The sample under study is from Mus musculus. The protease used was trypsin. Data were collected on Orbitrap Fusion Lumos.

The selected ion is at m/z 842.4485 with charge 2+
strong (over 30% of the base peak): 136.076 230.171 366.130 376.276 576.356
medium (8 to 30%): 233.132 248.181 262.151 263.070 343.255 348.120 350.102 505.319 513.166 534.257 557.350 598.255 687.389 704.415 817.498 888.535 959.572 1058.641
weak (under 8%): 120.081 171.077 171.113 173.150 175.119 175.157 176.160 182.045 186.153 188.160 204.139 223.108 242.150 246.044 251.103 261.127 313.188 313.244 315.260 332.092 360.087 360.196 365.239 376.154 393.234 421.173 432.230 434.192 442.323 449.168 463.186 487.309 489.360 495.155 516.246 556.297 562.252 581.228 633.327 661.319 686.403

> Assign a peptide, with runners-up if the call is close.
* YSDM[Oxidation]IVAAIQAEK[TMT6plex] (confidence 0.99)

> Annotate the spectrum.
* 136.076 = immonium Y
* 171.113 = internal-VA
* 223.108 = a2
* 230.171 = intact tag
* 233.132 = internal-M[Oxidation]I-CO
* 242.150 = internal-IQ
* 251.103 = b2
* 261.127 = internal-M[Oxidation]I
* 263.070 = internal-DM[Oxidation]
* 313.188 = internal-AIQ
* 332.092 = internal-SDM[Oxidation]-H2O
* 348.120 = b3-H2O
* 350.102 = internal-SDM[Oxidation]
* 360.196 = internal-M[Oxidation]IV
* 366.130 = b3
* 376.154 = internal-DM[Oxidation]I
* 376.276 = y1
* 449.168 = b4-CH4SO
* 463.186 = internal-SDM[Oxidation]I
* 487.309 = y2-H2O
* 495.155 = b4-H2O
* 505.319 = y2
* 513.166 = b4
* 562.252 = b5-CH4SO
* 576.356 = y3
* 661.319 = b6-CH4SO
* 686.403 = y4-H2O
* 687.389 = y4-NH3
* 704.415 = y4
* 817.498 = y5
* 888.535 = y6
* 959.572 = y7
* 1058.641 = y8

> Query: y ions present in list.
y1, y2, y3, y4, y5, y6, y7 and y8.

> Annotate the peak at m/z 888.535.
The peak at m/z 888.535 is the ion y6, which here means the last 6 residues (AIQAEK), charge 1+.

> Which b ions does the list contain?
b2, b3 and b4.